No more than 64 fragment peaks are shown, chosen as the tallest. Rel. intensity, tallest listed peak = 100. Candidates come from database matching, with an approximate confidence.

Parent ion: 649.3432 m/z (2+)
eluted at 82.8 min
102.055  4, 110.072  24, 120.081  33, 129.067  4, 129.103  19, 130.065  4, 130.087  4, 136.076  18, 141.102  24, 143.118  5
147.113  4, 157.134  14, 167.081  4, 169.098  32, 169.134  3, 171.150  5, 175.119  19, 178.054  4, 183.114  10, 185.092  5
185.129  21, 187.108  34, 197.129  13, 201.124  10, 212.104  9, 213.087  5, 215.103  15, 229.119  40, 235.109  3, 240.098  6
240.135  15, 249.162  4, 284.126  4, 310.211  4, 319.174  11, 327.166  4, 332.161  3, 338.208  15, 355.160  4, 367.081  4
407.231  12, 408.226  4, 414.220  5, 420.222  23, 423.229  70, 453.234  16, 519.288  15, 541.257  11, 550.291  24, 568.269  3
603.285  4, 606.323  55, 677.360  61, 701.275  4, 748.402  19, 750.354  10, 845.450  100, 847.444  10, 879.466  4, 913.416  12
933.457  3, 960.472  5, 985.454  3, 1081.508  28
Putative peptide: (-17.03)-QILDPAASVTGSR
How sure: near certain, 99%
Next best: none
Measured neutral mass: 1296.672 Da
Order not fixed by the main ion series: Q1-L3, G11-S12
Fragment ions: 175.12 (y1) | 319.17 (y3) | 420.22 (y4) | 519.29 (y5) | 606.32 (y6) | 677.36 (y7) | 748.40 (y8) | 845.45 (y9) | 423.23 (y9²⁺) | 960.47 (y10) | 338.21 (b3) | 453.23 (b4) | 550.29 (b5) | 414.22 (y9-H2O²⁺) | 197.13 (a2) | 310.21 (a3) | 141.10 (int. PA-CO) | 169.10 (int. PA) | 183.11 (int. VT-H2O) | 185.09 (int. DP-CO) | 187.11 (int. SV) | 201.12 (int. VT) | 213.09 (int. DP) | 229.12 (int. LD) | 240.14 (int. PAA) | 284.13 (int. DPA) | 327.17 (int. PAAS) | 355.16 (int. DPAA)

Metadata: The analysed material came from Homo sapiens. Recorded for this sample: treatment: SP1 motif DNA; method: label-free; reduction/alkylation: DTT and iodoacetamide. Protease used: trypsin. Fragmented by HCD.